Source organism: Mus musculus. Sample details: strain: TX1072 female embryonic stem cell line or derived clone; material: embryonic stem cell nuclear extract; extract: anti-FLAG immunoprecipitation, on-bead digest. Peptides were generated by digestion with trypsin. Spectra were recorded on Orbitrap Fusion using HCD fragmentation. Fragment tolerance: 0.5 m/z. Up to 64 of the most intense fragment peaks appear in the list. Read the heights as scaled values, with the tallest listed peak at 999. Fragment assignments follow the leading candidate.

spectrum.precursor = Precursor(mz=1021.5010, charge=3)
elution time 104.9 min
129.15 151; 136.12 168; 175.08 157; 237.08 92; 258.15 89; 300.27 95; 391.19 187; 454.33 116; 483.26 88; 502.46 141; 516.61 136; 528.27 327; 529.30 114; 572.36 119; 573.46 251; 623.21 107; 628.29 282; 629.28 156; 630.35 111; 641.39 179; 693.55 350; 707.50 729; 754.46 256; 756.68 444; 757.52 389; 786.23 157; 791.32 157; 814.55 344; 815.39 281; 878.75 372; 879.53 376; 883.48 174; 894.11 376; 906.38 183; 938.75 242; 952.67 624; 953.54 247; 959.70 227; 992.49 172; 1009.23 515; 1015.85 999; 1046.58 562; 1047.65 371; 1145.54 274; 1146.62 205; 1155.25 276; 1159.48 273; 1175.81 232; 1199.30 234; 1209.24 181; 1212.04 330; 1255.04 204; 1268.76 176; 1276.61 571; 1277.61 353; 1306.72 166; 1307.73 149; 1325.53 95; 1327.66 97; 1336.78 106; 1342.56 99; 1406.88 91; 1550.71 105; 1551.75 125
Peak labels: y1 (175.08), y3 (391.19), y4 (528.27), y5 (641.39), y6 (754.46), y7 (883.48), y8 (1046.58), y9 (1159.48), y10 (1306.72), y12 (1550.71), y14²⁺ (894.11), y15²⁺ (959.70), y24³⁺ (992.49), b7 (786.23), b10 (1145.54), b10²⁺ (573.46), b11 (1276.61), b12²⁺ (707.50), b13²⁺ (756.68), b14²⁺ (814.55), b15²⁺ (878.75), b16²⁺ (952.67), b17²⁺ (1009.23), b19²⁺ (1155.25), b20²⁺ (1212.04), b22²⁺ (1336.78), b22-H2O²⁺ (1327.66), Imm-Y (136.12), y4 iso1 (529.30), y8 iso1 (1047.65), b10 iso1 (1146.62), b11 iso1 (1277.61), y10 iso1 (1307.73), y12 iso1 (1551.75)
First choice: SQNRNGEFVLMHVDEFIYELLHSER (secure)
Molecular formula: C135H204N38O42S
Calculated monoisotopic mass: 3061.4716 Da
Precursor error: +3.1 ppm
Matched intensity: 61%
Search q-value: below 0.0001
From protein: Pre-mRNA-splicing factor 38A (Prpf38a, Q4FK66)
Protein positions: 132-156
Residues the ladder does not order: Q2-E7, F8-L10, S23-E24